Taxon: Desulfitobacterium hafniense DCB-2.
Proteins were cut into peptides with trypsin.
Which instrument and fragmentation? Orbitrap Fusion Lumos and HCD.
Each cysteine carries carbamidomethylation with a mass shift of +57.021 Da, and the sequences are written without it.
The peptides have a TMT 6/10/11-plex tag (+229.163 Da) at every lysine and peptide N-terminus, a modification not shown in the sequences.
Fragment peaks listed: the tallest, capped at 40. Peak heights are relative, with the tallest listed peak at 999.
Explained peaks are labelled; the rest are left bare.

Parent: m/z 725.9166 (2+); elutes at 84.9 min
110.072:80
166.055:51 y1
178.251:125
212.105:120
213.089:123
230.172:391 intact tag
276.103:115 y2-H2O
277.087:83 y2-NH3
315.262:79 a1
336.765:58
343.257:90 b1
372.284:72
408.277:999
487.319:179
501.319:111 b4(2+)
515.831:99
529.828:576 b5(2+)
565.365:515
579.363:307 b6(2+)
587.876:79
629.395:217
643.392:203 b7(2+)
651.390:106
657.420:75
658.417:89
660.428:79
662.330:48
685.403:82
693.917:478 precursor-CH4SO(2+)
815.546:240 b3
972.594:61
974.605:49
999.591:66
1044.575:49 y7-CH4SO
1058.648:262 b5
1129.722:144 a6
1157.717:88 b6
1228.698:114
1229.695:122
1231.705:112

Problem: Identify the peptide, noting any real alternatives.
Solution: LKDWGVQM[Oxidation], confident, 99%